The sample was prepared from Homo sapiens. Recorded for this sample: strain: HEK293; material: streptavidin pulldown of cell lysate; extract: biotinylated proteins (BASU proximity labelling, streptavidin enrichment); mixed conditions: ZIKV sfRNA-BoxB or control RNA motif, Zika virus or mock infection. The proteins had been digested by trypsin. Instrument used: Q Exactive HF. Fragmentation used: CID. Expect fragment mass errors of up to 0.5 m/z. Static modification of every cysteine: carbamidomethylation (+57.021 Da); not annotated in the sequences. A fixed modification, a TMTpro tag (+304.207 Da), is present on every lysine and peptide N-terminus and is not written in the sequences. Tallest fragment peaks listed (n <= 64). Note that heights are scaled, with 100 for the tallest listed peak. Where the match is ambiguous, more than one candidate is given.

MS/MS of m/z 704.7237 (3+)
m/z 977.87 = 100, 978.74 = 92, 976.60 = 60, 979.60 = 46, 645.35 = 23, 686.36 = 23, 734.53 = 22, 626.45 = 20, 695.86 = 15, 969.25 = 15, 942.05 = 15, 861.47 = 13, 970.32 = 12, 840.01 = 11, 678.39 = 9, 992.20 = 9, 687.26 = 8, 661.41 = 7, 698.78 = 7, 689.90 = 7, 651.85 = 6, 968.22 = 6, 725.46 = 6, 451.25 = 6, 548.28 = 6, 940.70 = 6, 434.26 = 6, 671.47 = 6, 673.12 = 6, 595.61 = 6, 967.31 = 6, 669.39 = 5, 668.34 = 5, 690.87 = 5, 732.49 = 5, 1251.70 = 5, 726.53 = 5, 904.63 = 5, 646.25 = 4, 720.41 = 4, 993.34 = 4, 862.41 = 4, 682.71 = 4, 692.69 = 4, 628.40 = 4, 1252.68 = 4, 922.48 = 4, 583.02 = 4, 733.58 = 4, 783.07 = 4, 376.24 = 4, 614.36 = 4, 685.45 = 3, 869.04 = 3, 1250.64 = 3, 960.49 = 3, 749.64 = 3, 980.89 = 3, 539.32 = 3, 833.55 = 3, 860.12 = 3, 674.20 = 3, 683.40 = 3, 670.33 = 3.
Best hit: ENLAESSKPTAGGSR
Match confidence: near certain, 99%
Mods: only the fixed ones
Molecular formula: C76[13C]14H152N22[15N]4O31
Calculated monoisotopic mass: 2111.1468 Da
Error: +1.2 ppm
Share of listed intensity explained: 22%
Neutral mass: 2111.149 Da
Residues whose order the peaks leave open: N2-L3, P9-A11, G12-S14
Matched peaks:
y4: 376.24
b1: 434.26
y8^2+: 539.32
y9^2+: 583.02
y10^2+: 626.45
y7: 645.35
y7 M+1: 646.25
b3: 661.41
b4: 732.49
b8^2+: 734.53
y14^2+: 840.01
b5: 861.47
b5 M+1: 862.41
b11^2+: 869.04
b14^2+: 969.25
y10: 1251.70
y10 M+1: 1252.68